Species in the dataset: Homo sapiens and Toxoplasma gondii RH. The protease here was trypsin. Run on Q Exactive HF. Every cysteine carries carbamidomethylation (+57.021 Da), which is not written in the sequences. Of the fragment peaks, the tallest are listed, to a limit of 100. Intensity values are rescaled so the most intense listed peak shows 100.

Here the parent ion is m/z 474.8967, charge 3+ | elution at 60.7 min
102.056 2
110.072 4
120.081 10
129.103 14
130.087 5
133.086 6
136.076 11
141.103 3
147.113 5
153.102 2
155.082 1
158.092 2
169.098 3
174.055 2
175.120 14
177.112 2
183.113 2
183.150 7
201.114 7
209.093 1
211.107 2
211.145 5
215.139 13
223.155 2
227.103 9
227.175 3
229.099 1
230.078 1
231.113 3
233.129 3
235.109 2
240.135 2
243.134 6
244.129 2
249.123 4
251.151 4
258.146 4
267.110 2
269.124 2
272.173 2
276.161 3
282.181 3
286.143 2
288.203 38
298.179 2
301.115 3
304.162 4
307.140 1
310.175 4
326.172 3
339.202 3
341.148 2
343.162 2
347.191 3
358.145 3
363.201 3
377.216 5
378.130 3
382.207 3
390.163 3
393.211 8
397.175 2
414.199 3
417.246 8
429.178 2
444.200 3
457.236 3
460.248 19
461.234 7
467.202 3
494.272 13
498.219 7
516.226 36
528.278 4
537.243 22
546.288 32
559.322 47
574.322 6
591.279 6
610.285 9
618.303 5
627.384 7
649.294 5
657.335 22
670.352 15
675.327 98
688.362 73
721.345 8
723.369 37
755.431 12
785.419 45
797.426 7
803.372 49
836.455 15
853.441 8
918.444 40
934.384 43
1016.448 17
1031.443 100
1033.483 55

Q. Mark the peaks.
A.
102.056	immonium E
120.081	immonium F
158.092	y1-NH3+
175.120	y1+
215.139	a2+
243.134	b2+
304.162	y2+
378.130	int FDD
393.211	y6-H2O++
417.246	y3+
528.278	y4-H2O+
546.288	y4+
675.327	y5+
785.419	y6-H2O+
918.444	y7+
1016.448	y8-NH3+
1033.483	y8+

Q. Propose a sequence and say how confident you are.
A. LEFDDKEELER
ID confidence: 99%

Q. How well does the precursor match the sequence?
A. The calculated m/z comes out at 474.8964, for an error of +0.6 ppm.

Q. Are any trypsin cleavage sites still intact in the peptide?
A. Yes, 1: after K6.

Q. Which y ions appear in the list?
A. y1, y2, y3, y4, y5, y7 and y8.